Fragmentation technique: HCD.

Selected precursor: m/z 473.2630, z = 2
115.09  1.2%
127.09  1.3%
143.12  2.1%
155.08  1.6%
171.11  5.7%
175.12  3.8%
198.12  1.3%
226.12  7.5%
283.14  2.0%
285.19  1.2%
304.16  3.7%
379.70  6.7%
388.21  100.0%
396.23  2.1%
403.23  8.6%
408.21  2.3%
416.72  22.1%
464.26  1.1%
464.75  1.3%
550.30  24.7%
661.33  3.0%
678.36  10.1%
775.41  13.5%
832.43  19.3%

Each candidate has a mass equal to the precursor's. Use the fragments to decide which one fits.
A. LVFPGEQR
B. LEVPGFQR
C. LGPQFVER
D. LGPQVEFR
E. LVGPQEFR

LGPQFVER, candidate C. Matched b and y ions by option: 3 for A, 3 for B, 11 for C, 9 for D and 3 for E.

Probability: 99%
Annotation: 127.09 int(GP-CO); 143.12 a2; 155.08 int(GP); 171.11 b2; 175.12 y1; 198.12 int(PQ-CO); 226.12 int(PQ); 283.14 int(GPQ); 304.16 y2; 379.70 y6-NH3++; 388.21 y6++; 396.23 b4; 403.23 y3; 408.21 y7-NH3++; 416.72 y7++; 464.26 precursor-H2O++; 464.75 precursor-H2O++ iso1; 550.30 y4; 661.33 y5-NH3; 678.36 y5; 775.41 y6; 832.43 y7